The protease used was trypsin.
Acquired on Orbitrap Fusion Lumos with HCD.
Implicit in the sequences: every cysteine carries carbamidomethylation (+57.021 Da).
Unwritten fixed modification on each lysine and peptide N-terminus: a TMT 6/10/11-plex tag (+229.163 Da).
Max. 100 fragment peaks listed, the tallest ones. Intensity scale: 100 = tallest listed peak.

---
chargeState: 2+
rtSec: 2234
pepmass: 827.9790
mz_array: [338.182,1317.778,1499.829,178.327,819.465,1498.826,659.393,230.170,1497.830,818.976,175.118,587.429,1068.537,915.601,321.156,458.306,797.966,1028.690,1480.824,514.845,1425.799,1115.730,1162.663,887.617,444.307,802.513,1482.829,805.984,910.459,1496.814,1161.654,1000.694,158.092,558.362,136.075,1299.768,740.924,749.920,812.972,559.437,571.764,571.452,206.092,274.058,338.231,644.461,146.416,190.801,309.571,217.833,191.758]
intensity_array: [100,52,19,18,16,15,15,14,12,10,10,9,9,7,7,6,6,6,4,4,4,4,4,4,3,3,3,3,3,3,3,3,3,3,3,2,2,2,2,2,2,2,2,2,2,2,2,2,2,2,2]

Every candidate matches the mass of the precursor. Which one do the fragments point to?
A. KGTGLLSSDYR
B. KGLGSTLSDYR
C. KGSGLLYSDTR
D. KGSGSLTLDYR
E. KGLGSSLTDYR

Which one? A, KGTGLLSSDYR.

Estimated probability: 0.99
Annotated peaks: Imm-Y at 136.075, y1-NH3 at 158.092, y1 at 175.118, cleaved tag at 230.170, y2-NH3 at 321.156, y2 at 338.182, b5^2 at 458.306, b6^2 at 514.845, b7^2 at 558.362, a1 at 559.437, b1 at 587.429, b9^2 at 659.393, b10^2 at 740.924, b4 at 802.513, prec-H2O^2 at 818.976, prec-NH3^2 at 819.465, y8 at 910.459, b5 at 915.601, a6 at 1000.694, b6 at 1028.690, y10 at 1068.537, b7 at 1115.730, b9-H2O at 1299.768, b9 at 1317.778, b10 at 1480.824